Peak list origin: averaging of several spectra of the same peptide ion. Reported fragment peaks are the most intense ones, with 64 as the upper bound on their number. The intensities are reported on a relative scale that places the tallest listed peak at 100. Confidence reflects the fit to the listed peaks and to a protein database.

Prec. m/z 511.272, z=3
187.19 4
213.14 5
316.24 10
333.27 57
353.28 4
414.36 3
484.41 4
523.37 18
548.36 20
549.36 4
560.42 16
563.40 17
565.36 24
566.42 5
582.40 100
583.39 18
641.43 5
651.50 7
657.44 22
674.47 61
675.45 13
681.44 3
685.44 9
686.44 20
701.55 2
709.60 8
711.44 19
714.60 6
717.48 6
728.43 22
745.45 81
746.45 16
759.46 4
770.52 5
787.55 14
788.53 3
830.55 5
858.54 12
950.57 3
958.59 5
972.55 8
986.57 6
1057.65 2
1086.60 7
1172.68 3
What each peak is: 333.27 y(2), 560.42 y(4), 674.47 y(5), 787.55 y(6), 950.57 y(7), 709.60 y(11)^2, 582.40 b(5), 745.45 b(6), 858.54 b(7), 972.55 b(8), 1086.60 b(9), 316.24 y(2)-17, 657.44 y(5)-17, 770.52 y(6)-17, 353.28 b(3)-17, 565.36 b(5)-17, 728.43 b(6)-17, 566.42 b(5)-17 iso1, 583.39 b(5) iso1, 675.45 y(5) iso1, 746.45 b(6) iso1, 788.53 y(6) iso1
Proposed sequence: NVRPDYLNNIWK (prob. 99%)
Modifications: none; Calculated mass: 1530.7943 Da; Explained intensity: 74%; Cleavages seen: 7 of 11; Order not shown by the fragments: V2-D5, W11-K12

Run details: Sample source (organism): Zea mays. Acquired with HCD fragmentation. Fragment m/z values are accurate only to about 0.5.